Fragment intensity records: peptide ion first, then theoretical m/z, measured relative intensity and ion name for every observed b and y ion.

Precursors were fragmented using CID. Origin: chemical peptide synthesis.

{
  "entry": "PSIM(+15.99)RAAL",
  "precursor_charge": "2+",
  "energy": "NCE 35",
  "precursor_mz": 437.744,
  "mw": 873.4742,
  "ms2": [[132.1019, 4, "y(1)"], [185.0921, 19, "b(2)"], [203.1390, 5, "y(2)"], [215.6423, 2, "y(4)²⁺"], [274.1761, 1, "y(3)"], [298.1761, 3, "b(3)"], [301.1600, 12, "b(5)²⁺"], [336.6785, 23, "b(6)²⁺"], [345.7020, 6, "y(6)²⁺"], [372.1971, 100, "b(7)²⁺"], [389.2180, 1, "y(7)²⁺"], [430.2773, 11, "y(4)"], [445.2115, 2, "b(4)"], [577.3126, 29, "y(5)"], [601.3126, 4, "b(5)"], [672.3497, 8, "b(6)"], [690.3967, 42, "y(6)"], [743.3868, 11, "b(7)"], [777.4287, 35, "y(7)"]]
}

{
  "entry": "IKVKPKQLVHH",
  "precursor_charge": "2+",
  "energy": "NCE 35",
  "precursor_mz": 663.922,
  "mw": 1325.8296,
  "ms2": [[242.1863, 17, "b(2)"], [293.1357, 7, "y(2)"], [341.2547, 22, "b(3)"], [392.2041, 4, "y(3)"], [411.7816, 1, "b(7)²⁺"], [429.7509, 4, "y(7)²⁺"], [469.3497, 17, "b(4)"], [493.7983, 10, "y(8)²⁺"], [505.2881, 7, "y(4)"], [543.3326, 43, "y(9)²⁺"], [566.4025, 2, "b(5)"], [586.3873, 96, "b(10)²⁺"], [607.3800, 21, "y(10)²⁺"], [633.3467, 9, "y(5)"], [694.4974, 5, "b(6)"], [761.4417, 3, "y(6)"], [822.5560, 3, "b(7)"], [858.4944, 100, "y(7)"], [935.6401, 10, "b(8)"], [986.5894, 17, "y(8)"], [1034.7085, 38, "b(9)"], [1085.6578, 17, "y(9)"], [1171.7673, 49, "b(10)"]]
}

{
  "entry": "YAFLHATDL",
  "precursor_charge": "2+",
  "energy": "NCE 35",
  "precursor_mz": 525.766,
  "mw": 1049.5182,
  "ms2": [[235.1077, 53, "b(2)"], [247.1288, 45, "y(2)"], [278.6399, 2, "y(5)²⁺"], [316.6632, 3, "b(5)²⁺"], [348.1765, 6, "y(3)"], [352.1818, 2, "b(6)²⁺"], [382.1761, 11, "b(3)"], [408.7162, 24, "y(7)²⁺"], [419.2137, 21, "y(4)"], [444.2347, 4, "y(8)²⁺"], [460.2191, 36, "b(8)²⁺"], [495.2602, 11, "b(4)"], [556.2725, 14, "y(5)"], [632.3191, 18, "b(5)"], [669.3566, 17, "y(6)"], [703.3562, 16, "b(6)"], [804.4039, 53, "b(7)"], [816.4250, 100, "y(7)"], [887.4622, 13, "y(8)"], [919.4308, 39, "b(8)"]]
}

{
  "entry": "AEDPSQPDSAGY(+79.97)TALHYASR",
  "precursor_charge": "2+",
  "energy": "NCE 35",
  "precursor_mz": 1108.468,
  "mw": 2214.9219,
  "ms2": [[333.1881, 2, "y(3)"], [496.2514, 6, "y(4)"], [609.7688, 2, "y(10)²⁺"], [628.2573, 8, "b(6)"], [633.3104, 13, "y(5)"], [645.2874, 1, "y(11)²⁺"], [746.3944, 3, "y(6)"], [794.8432, 8, "y(14)²⁺"], [817.4315, 4, "y(7)"], [840.3370, 5, "b(8)"], [858.8725, 1, "y(15)²⁺"], [902.3885, 19, "y(16)²⁺"], [918.4792, 8, "y(8)"], [942.3778, 17, "b(17)²⁺"], [950.9149, 100, "y(17)²⁺"], [977.8964, 1, "b(18)²⁺"], [998.4061, 3, "b(10)"], [1008.4284, 8, "y(18)²⁺"], [1021.4124, 2, "b(19)²⁺"], [1161.5089, 1, "y(9)"], [1218.5303, 9, "y(10)"], [1289.5674, 4, "y(11)"], [1298.4573, 1, "b(12)"], [1376.5995, 17, "y(12)"], [1491.6263, 1, "y(13)"], [1583.6261, 3, "b(15)"], [1588.6792, 38, "y(14)"], [1720.6851, 3, "b(16)"], [1883.7484, 2, "b(17)"], [1954.7855, 1, "b(18)"]]
}

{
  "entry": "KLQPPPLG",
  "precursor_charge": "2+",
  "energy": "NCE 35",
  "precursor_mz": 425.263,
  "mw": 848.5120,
  "ms2": [[242.1863, 3, "b(2)"], [282.6788, 10, "b(5)²⁺"], [286.1761, 3, "y(3)"], [331.2052, 41, "b(6)²⁺"], [370.2449, 74, "b(3)"], [383.2289, 5, "y(4)"], [387.7473, 48, "b(7)²⁺"], [467.2976, 5, "b(4)"], [480.2816, 100, "y(5)"], [564.3504, 6, "b(5)"], [608.3402, 2, "y(6)"]]
}

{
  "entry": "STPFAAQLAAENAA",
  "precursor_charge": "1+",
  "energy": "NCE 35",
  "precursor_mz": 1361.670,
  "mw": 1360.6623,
  "ms2": [[659.3359, 2, "y(7)"], [703.3409, 1, "b(7)"], [787.3945, 2, "y(8)"], [816.4250, 6, "b(8)"], [858.4316, 2, "y(9)"], [887.4622, 8, "b(9)"], [958.4993, 8, "b(10)"], [1087.5419, 20, "b(11)"], [1173.5898, 21, "y(12)"], [1201.5848, 17, "b(12)"], [1272.6219, 100, "b(13)"], [1274.6376, 2, "y(13)"]]
}

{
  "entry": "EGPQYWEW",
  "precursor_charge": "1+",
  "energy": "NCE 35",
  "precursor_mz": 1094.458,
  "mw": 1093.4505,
  "ms2": [[412.1827, 4, "b(4)"], [520.2191, 5, "y(3)"], [575.2460, 21, "b(5)"], [683.2824, 7, "y(4)"], [761.3253, 58, "b(6)"], [890.3679, 100, "b(7)"], [908.3937, 34, "y(6)"], [965.4152, 2, "y(7)"]]
}